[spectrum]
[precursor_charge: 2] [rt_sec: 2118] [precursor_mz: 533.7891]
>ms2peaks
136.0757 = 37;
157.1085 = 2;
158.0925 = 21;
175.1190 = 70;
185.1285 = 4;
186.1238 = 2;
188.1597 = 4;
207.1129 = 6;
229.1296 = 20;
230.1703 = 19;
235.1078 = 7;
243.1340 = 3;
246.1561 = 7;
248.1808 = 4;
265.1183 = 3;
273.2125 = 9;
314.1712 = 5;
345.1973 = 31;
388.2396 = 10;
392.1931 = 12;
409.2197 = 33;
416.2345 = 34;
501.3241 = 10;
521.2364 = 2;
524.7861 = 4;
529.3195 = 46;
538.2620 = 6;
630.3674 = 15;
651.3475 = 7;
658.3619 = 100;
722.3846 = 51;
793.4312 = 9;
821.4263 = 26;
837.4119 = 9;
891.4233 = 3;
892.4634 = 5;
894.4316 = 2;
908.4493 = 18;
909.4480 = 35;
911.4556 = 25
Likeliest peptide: (tmt)-DALEYAR - confident, 99%
Modifications: a TMT 6/10/11-plex tag on the N-terminus; Calculated mass: 1065.5658 Da; Precursor mass error: -2.0 ppm; Intensity explained: 84%; Backbone bonds with an ion: 6 of 6; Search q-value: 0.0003; Order taken from the database: none
Matched peaks: immonium Y = 136.0757; y1-H2O = 157.1085; y1-NH3 = 158.0925; y1 = 175.1190; AL internal = 185.1285; YA-CO internal = 207.1129; y2-NH3 = 229.1296; cleaved tag = 230.1703; YA internal = 235.1078; LE internal = 243.1340; y2 = 246.1561; ALE internal = 314.1712; b1 = 345.1973; a2 = 388.2396; y3-NH3 = 392.1931; y3 = 409.2197; b2 = 416.2345; a3 = 501.3241; y4-NH3 = 521.2364; prec-H2O(2+) = 524.7861; b3 = 529.3195; y4 = 538.2620; a4 = 630.3674; y5 = 651.3475; b4 = 658.3619; y6 = 722.3846; a5 = 793.4312; b5 = 821.4263; b6 = 892.4634

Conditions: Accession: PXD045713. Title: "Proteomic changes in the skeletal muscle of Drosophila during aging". Sample species: Drosophila melanogaster. Conditions of this sample: run type: fraction series; strain: w1118; material: thorax (skeletal muscle), male; mixed conditions: age 1 week and 8 weeks; fraction: 4. Proteolytic enzyme: trypsin. Peptides were fragmented with HCD and the spectra were recorded on Orbitrap Fusion.